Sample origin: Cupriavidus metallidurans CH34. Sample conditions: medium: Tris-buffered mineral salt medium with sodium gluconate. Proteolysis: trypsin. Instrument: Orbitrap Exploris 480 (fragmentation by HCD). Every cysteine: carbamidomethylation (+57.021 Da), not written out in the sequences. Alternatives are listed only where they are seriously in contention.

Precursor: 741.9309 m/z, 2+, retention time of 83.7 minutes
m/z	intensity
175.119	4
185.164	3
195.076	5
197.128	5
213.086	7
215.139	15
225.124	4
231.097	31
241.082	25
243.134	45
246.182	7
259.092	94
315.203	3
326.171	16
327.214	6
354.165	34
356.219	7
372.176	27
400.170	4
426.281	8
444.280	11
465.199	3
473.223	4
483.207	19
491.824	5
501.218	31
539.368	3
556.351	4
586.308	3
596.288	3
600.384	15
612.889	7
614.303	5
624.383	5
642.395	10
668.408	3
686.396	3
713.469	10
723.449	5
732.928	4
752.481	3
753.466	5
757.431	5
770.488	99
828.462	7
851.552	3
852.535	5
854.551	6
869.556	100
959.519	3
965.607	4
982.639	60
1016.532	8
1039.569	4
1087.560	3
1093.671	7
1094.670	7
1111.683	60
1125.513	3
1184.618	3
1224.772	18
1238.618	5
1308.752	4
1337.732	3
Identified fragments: y2 +VK 246.182, y4 +PT 444.280, y5 +R 600.384, y6 +I 713.469, y7 +G 770.488, y8 +V 869.556, y9 +I 982.639, y9++ 491.824, y10 +E 1111.683, y11 +I 1224.772, y11++ 612.889, b2 +EE 259.092, b3 +I 372.176, b4 +E 501.218, b5 +I 614.303, b9 1039.569, y7-H2O 752.481, y7-NH3 753.466, y8-H2O 851.552, y8-NH3 852.535, y8-H2O++ 426.281, y9-NH3 965.607, y10-H2O 1093.671, y12-H2O++ 668.408, b2-H2O 241.082, b3-H2O 354.165, b4-H2O 483.207, b5-H2O 596.288, a2 231.097, a4 473.223, a5 586.308, p-H2O++ 732.928, internal EI-CO 215.139, internal EI-H2O 225.124, internal EI 243.134, internal GIR 327.214, internal IEI 356.219, y10-H2O isotope 1094.670
Shortlist:
1. EEIEIVGIRPTVK (99%)
Calculated monoisotopic mass: 1481.8453 Da | Bond coverage: 9 of 12 | Termini: one end was not made by the enzyme | Residues whose order the peaks leave open: P10-T11, V12-K13